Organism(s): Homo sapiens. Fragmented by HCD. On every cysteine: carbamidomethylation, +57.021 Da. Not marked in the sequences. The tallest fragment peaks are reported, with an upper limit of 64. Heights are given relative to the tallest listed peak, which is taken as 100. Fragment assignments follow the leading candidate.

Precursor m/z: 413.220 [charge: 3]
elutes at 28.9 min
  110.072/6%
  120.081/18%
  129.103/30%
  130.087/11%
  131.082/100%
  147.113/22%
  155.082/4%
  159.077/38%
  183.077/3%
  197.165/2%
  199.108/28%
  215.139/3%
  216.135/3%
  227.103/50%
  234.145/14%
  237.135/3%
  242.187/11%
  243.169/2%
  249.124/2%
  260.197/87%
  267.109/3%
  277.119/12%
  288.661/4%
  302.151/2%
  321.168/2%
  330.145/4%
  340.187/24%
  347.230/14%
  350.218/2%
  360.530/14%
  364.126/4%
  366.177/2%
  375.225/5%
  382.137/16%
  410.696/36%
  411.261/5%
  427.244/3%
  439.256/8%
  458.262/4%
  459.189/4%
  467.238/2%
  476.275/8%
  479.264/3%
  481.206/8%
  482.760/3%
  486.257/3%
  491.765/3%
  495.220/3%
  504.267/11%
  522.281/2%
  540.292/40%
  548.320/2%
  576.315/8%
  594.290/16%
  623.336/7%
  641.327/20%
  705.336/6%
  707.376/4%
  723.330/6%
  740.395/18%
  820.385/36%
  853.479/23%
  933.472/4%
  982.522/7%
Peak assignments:
m/z 147.113: y1 +K
m/z 260.197: y2 +L
m/z 375.225: y3 +D
m/z 504.267: y4 +E
m/z 641.327: y5 +H
m/z 321.168: y5++
m/z 740.395: y6 +V
m/z 853.479: y7 +I
m/z 427.244: y7++
m/z 982.522: y8 +E
m/z 491.765: y8++
m/z 540.292: y9++ +P
m/z 360.530: y9+++
m/z 159.077: b2 +SA
m/z 129.103: y1-H2O
m/z 130.087: y1-NH3
m/z 242.187: y2-H2O
m/z 243.169: y2-NH3
m/z 486.257: y4-H2O
m/z 482.760: y8-H2O++
m/z 131.082: a2
m/z 199.108: internal-PE-CO
m/z 227.103: internal-PE
m/z 237.135: internal-VH
m/z 267.109: internal-HE
m/z 340.187: internal-PEI
m/z 350.218: internal-IVH
m/z 364.126: internal-HED-H2O
m/z 366.177: internal-VHE
m/z 382.137: internal-HED
m/z 439.256: internal-PEIV
m/z 479.264: internal-EIVH
m/z 481.206: internal-VHED
m/z 495.220: internal-HEDL
m/z 576.315: internal-PEIVH
m/z 110.072: imm(H)
Call: SAPEIVHEDLK (confidence 99%)
Formula: C54H88N14O19; Cleavages seen: 9 of 10; Protein: Cyclin-dependent kinase 16 (CDK16, Q00536); Stretches of unproven order: S1-A2